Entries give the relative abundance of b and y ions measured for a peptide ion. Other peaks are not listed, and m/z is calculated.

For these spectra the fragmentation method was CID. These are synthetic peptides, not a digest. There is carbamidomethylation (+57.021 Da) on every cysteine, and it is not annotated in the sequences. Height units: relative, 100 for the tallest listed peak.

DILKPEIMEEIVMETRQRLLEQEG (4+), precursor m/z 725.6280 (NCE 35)
205.082=1 [y2] 229.118=13 [b2] 284.179=2 [b5++] 333.140=15 [y3] 342.202=14 [b3]
405.242=5 [b7++] 410.558=3 [y10+++] 422.730=2 [y7++] 453.572=5 [y11+++] 462.183=21 [y4]
470.297=25 [b4] 470.762=25 [b8++] 497.252=4 [y12+++] 530.275=3 [y13+++] 535.284=33 [b9++]
564.810=9 [y9++] 567.350=4 [b5] 575.267=16 [y5] 599.805=65 [b10++] 615.333=24 [y10++]
653.998=11 [y16+++] 656.347=56 [b11++] 679.855=25 [y11++] 686.020=19 [b17+++] 688.351=27 [y6]
696.393=20 [b6] 697.678=86 [y17+++] 705.881=48 [b12++] 735.373=3 [y18+++] 738.054=32 [b18+++]
745.375=95 [y12++] 771.401=15 [b13++] 775.748=41 [b19+++] 778.387=7 [y19+++] 794.909=100 [y13++]
809.477=78 [b7] 810.738=32 [y20+++] 844.452=10 [y7] 851.451=81 [y14++] 886.446=62 [b15++]
915.973=63 [y15++] 928.826=7 [y23+++] 940.517=43 [b8] 964.497=6 [b16++] 972.511=28 [y8]
980.494=66 [y16++] 1028.526=3 [b17++] 1046.014=7 [y17++] 1069.560=16 [b9] 1102.556=1 [y18++]
1106.577=1 [b18++] 1128.612=1 [y9] 1198.602=52 [b10] 1215.604=11 [y20++] 1219.661=1 [b20++]
1229.660=1 [y10] 1279.651=1 [y21++] 1311.687=4 [b11] 1358.702=1 [y11] 1410.755=1 [b12]
1412.733=1 [b23++] 1541.795=1 [b13] 1670.838=1 [b14]

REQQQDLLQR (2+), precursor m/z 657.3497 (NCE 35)
286.151=7 [b2] 303.178=2 [y2] 335.667=1 [b5++] 393.180=1 [b6++] 414.210=3 [b3]
416.262=3 [y3] 449.723=1 [b7++] 450.749=1 [y7++] 506.265=1 [b8++] 529.346=99 [y4]
542.268=3 [b4] 570.294=1 [b9++] 579.299=1 [y9++] 644.373=4 [y5] 670.327=4 [b5]
772.431=2 [y6] 785.354=100 [b6] 898.438=14 [b7] 900.490=3 [y7] 1011.522=18 [b8]
1028.548=6 [y8] 1139.580=17 [b9] 1157.591=9 [y9]

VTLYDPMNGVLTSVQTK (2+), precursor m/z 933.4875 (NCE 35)
314.207=1 [b3] 376.219=5 [y3] 438.263=1 [y8++] 475.287=6 [y4] 477.271=4 [b4]
562.320=16 [y5] 589.316=1 [y11++] 592.298=20 [b5] 637.842=15 [y12++] 663.367=22 [y6]
689.350=1 [b6] 695.356=6 [y13++] 776.451=36 [y7] 776.887=36 [y14++] 820.391=5 [b7]
833.429=21 [y15++] 875.520=6 [y8] 883.953=2 [y16++] 932.541=1 [y9] 934.434=1 [b8]
991.455=3 [b9] 1046.584=11 [y10] 1090.524=14 [b10] 1177.625=3 [y11] 1203.608=9 [b11]
1274.677=100 [y12] 1304.656=6 [b12] 1389.704=36 [y13] 1391.688=4 [b13] 1490.756=4 [b14]
1552.768=8 [y14] 1618.815=3 [b15] 1665.852=2 [y15] 1719.862=2 [b16] 1766.899=1 [y16]

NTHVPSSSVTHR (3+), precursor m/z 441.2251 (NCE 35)
156.593=3 [y2++] 175.119=7 [y1] 177.082=1 [b3++] 207.116=8 [y3++] 216.098=7 [b2]
256.651=12 [y4++] 275.143=2 [b5++] 300.167=20 [y5++] 312.178=22 [y2] 318.659=5 [b6++]
343.683=15 [y6++] 353.157=14 [b3] 362.175=2 [b7++] 387.199=2 [y7++] 405.691=9 [b8++]
413.226=100 [y3] 435.725=55 [y8++] 452.225=16 [b4] 455.225=5 [b9++] 485.259=34 [y9++]
505.749=5 [b10++] 512.294=26 [y4] 549.278=2 [b5] 553.789=64 [y10++] 574.278=5 [b11++]
599.326=17 [y5] 604.313=7 [y11++] 636.310=5 [b6] 686.358=8 [y6] 723.342=5 [b7]
773.390=3 [y7] 810.374=11 [b8] 870.443=14 [y8] 909.442=2 [b9] 969.511=1 [y9]
1010.490=1 [b10]

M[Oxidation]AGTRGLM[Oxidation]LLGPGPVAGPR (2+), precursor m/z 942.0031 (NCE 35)
272.172=1 [y2] 276.101=2 [b3] 329.193=2 [y3] 377.149=3 [b4] 400.230=10 [y4]
404.227=7 [y9++] 460.769=5 [y10++] 482.241=4 [b9++] 499.299=8 [y5] 517.311=13 [y11++]
533.250=27 [b5] 538.783=7 [b10++] 567.294=13 [b11++] 590.271=8 [b6] 596.352=11 [y6]
615.820=10 [b12++] 644.331=9 [b13++] 647.371=3 [y13++] 653.373=8 [y7] 703.356=14 [b7]
742.392=13 [b15++] 750.426=26 [y8] 753.932=4 [y15++] 777.910=17 [b16++] 804.456=11 [y16++]
806.421=13 [b17++] 807.447=53 [y9] 832.967=32 [y17++] 850.391=42 [b8] 854.947=28 [b18++]
868.485=83 [y18++] 920.531=100 [y10] 963.475=11 [b9] 1033.615=21 [y11] 1076.559=10 [b10]
1133.581=10 [b11] 1180.651=15 [y12] 1293.735=6 [y13] 1350.756=28 [y14] 1384.708=7 [b14]
1506.857=3 [y15] 1554.813=5 [b16] 1607.905=8 [y16] 1611.835=5 [b17] 1664.927=2 [y17]
1708.887=7 [b18] 1735.964=16 [y18]

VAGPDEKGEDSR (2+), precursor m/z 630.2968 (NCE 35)
228.134=1 [b3] 262.151=68 [y2] 325.187=1 [b4] 346.172=1 [y6++] 349.179=1 [b7++]
377.178=5 [y3] 410.693=3 [y7++] 440.214=5 [b5] 442.211=1 [b9++] 468.207=2 [y8++]
499.725=7 [b10++] 506.221=2 [y4] 516.733=13 [y9++] 543.241=1 [b11++] 545.244=66 [y10++]
563.242=14 [y5] 569.257=3 [b6] 580.763=29 [y11++] 691.337=10 [y6] 697.352=4 [b7]
754.373=1 [b8] 820.380=12 [y7] 883.416=5 [b9] 935.406=3 [y8] 998.443=100 [b10]
1032.459=2 [y9] 1085.475=2 [b11] 1089.481=6 [y10] 1160.518=1 [y11]